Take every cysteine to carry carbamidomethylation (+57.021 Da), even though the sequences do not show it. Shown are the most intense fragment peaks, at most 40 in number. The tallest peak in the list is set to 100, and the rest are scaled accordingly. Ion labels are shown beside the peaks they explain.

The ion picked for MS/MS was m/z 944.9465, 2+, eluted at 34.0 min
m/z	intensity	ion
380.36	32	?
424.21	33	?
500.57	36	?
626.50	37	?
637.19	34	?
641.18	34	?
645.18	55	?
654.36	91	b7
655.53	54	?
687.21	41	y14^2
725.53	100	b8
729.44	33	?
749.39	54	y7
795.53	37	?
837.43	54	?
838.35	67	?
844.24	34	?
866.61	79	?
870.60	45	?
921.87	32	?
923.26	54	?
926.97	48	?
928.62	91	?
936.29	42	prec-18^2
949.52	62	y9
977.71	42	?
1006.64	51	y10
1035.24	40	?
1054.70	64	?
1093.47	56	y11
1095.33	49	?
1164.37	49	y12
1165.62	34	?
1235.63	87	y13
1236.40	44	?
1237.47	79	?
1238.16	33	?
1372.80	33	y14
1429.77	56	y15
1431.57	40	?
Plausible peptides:
#1 ITSSAGHAASGLSGCASQAR (prob. 90%)
Modifications: only the fixed ones; Formula: C74H125N27O29S; Calculated mass: 1887.8857 Da; Share of listed intensity explained: 35%; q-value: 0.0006; Organism: Prymnesium parvum; Neutral mass: 1887.878 Da

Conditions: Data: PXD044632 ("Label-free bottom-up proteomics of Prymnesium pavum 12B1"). Species sampled: Prymnesium parvum. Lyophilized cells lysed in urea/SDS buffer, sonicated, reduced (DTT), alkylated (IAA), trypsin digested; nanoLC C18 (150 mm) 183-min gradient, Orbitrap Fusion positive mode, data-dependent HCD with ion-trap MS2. Sample conditions: strain: 12B1; material: lyophilized cell pellet; extract: tryptic peptides (urea/SDS lysate). Proteins were cut into peptides with trypsin. These are CID spectra acquired on Orbitrap Fusion. Low-resolution MS/MS; allow 0.5 m/z on fragment masses.